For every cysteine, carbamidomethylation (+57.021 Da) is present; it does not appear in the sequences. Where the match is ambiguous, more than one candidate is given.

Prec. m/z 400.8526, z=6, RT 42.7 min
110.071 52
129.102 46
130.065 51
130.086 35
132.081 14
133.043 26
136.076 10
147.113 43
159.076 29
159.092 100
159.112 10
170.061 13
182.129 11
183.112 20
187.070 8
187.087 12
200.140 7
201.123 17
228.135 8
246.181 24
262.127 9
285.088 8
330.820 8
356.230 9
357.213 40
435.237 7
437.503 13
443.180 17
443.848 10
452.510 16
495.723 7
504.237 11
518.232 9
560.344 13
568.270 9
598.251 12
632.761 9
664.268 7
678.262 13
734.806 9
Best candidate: KACAHWSGHCCLWDASVQVK (very likely, 90%)
Modifications: only the fixed ones | Theoretical neutral mass: 2399.0722 Da | Error: -0.1 ppm | Intensity explained: 70% | Organism: Homo sapiens
Matched peaks: 110.071 H immonium, 129.102 y1-H2O, 130.086 y1-NH3, 133.043 C(cam) immonium, 147.113 y1, 159.076 internal AS, 159.092 W immonium, 182.129 b2-H2O, 183.112 b2-NH3, 187.070 internal DA, 200.140 b2, 228.135 internal VQ, 246.181 y2, 356.230 y3-H2O, 357.213 y3-NH3, 452.510 b11³⁺, 518.232 b9²⁺, 560.344 y5, 568.270 b5, 598.251 b10²⁺, 678.262 b11²⁺, 734.806 b12²⁺

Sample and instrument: Source species: Homo sapiens. Recorded for this sample: material: urine; method: Orbitrap Exploris 480, FAIMS 3 compensation voltages, 180 min gradient. Digestion enzyme: trypsin. Fragmentation method: HCD.